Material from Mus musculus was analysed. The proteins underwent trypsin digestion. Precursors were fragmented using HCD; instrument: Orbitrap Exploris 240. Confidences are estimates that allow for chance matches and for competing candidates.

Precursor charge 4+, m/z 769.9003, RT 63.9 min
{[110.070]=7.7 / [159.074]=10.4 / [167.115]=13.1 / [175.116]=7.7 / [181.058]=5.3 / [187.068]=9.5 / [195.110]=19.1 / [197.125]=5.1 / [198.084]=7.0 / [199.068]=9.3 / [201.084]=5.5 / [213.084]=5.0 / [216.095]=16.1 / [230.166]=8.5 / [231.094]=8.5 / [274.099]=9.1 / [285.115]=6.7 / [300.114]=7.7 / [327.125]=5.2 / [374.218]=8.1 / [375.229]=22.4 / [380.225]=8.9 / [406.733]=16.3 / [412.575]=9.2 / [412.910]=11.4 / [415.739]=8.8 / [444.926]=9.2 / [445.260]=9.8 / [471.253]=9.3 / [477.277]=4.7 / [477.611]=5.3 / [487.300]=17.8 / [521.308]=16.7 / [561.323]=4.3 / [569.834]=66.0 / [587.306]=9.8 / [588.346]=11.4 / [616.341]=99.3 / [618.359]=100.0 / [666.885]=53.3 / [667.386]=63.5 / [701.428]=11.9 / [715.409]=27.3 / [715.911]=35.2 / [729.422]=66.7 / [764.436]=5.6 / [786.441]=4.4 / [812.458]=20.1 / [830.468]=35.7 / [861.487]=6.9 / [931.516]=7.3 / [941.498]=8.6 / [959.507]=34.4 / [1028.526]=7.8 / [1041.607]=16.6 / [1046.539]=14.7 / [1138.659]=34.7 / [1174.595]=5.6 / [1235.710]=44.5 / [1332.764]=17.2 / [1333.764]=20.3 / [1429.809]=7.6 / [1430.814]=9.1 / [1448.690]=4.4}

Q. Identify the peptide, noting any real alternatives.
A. (+229.16)-GSLEITESQSADAEPPPPPK(+229.16)PDLSR
P(correct): 99%

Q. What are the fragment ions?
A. 159.074 internal SA; 167.115 internal PP-CO; 175.116 y1; 187.068 internal AD; 195.110 internal PP; 198.084 internal SQ-H2O; 201.084 internal AE; 213.084 internal PD; 216.095 internal SQ; 230.166 intact tag; 231.094 internal TE; 274.099 internal SAD; 374.218 b2; 375.229 y3; 380.225 y8³⁺; 412.575 y9³⁺; 412.910 y9³⁺ iso1; 444.926 y10³⁺; 445.260 y10³⁺ iso1; 477.277 y11³⁺; 477.611 y11³⁺ iso1; 487.300 b3; 521.308 y7²⁺; 561.323 y8-NH3²⁺; 569.834 y8²⁺; 587.306 y5; 588.346 a4; 616.341 b4; 618.359 y9²⁺; 666.885 y10²⁺; 667.386 internal PK(+229.16)PD; 701.428 a5; 715.409 y11²⁺; 715.911 y11²⁺ iso1; 729.422 b5; 764.436 internal PPK(+229.16)PD; 812.458 b6-H2O; 830.468 b6; 861.487 internal PPPK(+229.16)PD; 931.516 a7; 941.498 b7-H2O; 959.507 b7; 1028.526 b8-H2O; 1041.607 y7; 1046.539 b8; 1138.659 y8; 1174.595 b9; 1235.710 y9; 1332.764 y10; 1333.764 y10 iso1; 1429.809 y11; 1430.814 y11 iso1

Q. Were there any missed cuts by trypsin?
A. No missed sites.

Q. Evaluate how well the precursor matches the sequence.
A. With a calculated m/z of 769.9105, the error comes to -13.3 ppm.

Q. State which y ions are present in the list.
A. y1, y3, y5, y7, y8, y9, y10 and y11.